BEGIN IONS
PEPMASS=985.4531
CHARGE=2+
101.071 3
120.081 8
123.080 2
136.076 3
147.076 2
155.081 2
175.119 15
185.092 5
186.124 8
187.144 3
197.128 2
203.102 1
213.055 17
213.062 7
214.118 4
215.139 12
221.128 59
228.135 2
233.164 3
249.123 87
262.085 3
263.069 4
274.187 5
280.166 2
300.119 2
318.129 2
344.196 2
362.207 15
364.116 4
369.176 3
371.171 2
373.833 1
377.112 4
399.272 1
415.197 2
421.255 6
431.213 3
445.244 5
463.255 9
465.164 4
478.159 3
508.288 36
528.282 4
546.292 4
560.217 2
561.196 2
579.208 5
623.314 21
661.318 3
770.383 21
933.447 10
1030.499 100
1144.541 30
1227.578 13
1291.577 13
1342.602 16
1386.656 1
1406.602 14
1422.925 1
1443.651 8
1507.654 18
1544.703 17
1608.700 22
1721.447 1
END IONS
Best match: TFITTDM(ox)NPYFDSFVR
Confidence: confident
Other contenders: none in contention
Molecular formula: C90H128N20O28S
Theoretical neutral mass: 1968.8928 Da
Error: -0.6 ppm
Matched intensity: 89%
Cleavages seen: 14 of 15
Order not shown by the fragments: T1-F2
Peaks accounted for:
* 1030.499 = y8+
* 249.123 = b2+
* 221.128 = a2+
* 508.288 = y4+
* 1144.541 = y9+
* 1608.700 = y13+
* 770.383 = y6+
* 623.314 = y5+
* 1507.654 = y12+
* 1544.703 = y13-CH4SO+
* 1342.602 = y11-CH4SO+
* 175.119 = y1+
* 362.207 = b3+
* 1406.602 = y11+
* 1227.578 = y10-CH4SO+
* 1291.577 = y10+
* 215.139 = internal IT
* 933.447 = y7+
* 463.255 = b4+
* 120.081 = imm. F
* 1443.651 = y12-CH4SO+
* 421.255 = y3+
* 274.187 = y2+
* 445.244 = b4-H2O+
* 185.092 = internal TT-H2O
* 546.292 = b5-H2O+
* 263.069 = internal DM(ox)
* 364.116 = internal TDM(ox)
* 465.164 = internal TTDM(ox)
* 377.112 = internal DM(ox)N
* 187.144 = internal IT-CO
* 431.213 = internal ITTD
* 136.076 = imm. Y
* 478.159 = internal TDM(ox)N
* 262.085 = internal M(ox)N
* 661.318 = b6-H2O+
* 197.128 = internal IT-H2O
* 300.119 = internal TTD-H2O
* 318.129 = internal TTD
* 344.196 = b3-H2O+
* 203.102 = internal TT

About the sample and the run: The sample derives from Nicotiana benthamiana. The sample: material: leaf; extract: streptavidin-enriched biotinylated proteins; treatment: biotin labelling; method: Q Exactive HF, top7; pooled peak list. Digested with trypsin. These are deconvoluted peaks, so an ion of higher charge, the precursor included, can appear at its 1+ m/z.